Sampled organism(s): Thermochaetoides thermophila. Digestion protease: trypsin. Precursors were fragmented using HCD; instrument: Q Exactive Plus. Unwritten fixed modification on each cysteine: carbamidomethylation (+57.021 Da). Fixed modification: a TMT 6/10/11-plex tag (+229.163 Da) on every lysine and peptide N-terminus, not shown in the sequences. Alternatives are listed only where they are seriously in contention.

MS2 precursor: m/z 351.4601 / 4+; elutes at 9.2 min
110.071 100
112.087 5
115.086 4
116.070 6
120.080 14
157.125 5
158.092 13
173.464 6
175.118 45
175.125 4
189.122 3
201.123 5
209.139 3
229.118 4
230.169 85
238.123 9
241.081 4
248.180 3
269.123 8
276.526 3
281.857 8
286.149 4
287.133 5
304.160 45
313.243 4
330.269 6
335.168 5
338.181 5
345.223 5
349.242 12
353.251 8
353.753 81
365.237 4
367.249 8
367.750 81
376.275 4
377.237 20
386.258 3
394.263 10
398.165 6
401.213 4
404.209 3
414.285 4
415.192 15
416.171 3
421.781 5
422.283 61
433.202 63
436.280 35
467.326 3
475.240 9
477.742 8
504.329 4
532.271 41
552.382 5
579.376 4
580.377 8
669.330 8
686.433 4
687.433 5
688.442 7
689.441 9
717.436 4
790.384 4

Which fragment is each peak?
mz,ion
110.071,imm H
112.087,imm R-NH3
120.080,imm F
158.092,y(1)-NH3
175.118,y(1)
201.123,VE-CO internal
229.118,VE internal
230.169,cleaved tag
286.149,y(2)-H2O
287.133,y(2)-NH3
304.160,y(2)
335.168,y(5)++
349.242,a(1)
367.750,b(2)++
377.237,b(1)
415.192,y(3)-H2O
433.202,y(3)
436.280,b(3)++
532.271,y(4)
669.330,y(5)

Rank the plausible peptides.
1. FKHVEER (99%)